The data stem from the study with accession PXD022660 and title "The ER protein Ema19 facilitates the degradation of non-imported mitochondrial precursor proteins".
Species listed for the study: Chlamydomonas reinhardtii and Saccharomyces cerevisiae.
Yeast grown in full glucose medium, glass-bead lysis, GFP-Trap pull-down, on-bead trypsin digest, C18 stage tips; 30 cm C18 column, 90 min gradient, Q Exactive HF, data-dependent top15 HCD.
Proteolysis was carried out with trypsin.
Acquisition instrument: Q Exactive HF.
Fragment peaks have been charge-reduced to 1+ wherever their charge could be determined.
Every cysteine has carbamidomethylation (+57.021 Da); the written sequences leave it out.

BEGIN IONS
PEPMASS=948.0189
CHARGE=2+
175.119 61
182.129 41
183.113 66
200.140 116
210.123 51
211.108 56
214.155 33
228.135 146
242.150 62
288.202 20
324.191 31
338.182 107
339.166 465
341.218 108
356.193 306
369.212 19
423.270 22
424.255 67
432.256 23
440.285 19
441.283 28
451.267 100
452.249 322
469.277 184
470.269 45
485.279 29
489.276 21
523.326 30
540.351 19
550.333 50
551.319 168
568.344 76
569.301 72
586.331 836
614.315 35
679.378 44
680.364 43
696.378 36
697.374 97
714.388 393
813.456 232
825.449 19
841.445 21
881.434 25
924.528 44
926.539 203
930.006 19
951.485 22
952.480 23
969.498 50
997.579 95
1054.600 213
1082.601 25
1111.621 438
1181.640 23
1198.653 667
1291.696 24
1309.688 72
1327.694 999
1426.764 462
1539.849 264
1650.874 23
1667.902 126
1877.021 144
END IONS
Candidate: AKVADAE[Methyl]AGAAIPELEGIR
Confidence: long shot, 25%
Alternative assignments: AKVAD[Methyl]AEAGAAIPELEGIR [long shot, 5%]
Precursor neutral mass: 1894.023 Da
Assigned peaks, taking the likeliest candidate:
813.456 y7
1054.600 a12
926.539 y8
200.140 b2
697.374 y14-NH3++
997.579 y9
183.113 b2-NH3
175.119 y1
969.498 b11
182.129 b2-H2O
485.279 b5
881.434 b10-NH3
1082.601 b12
952.480 b11-NH3
951.485 b11-H2O
288.202 y2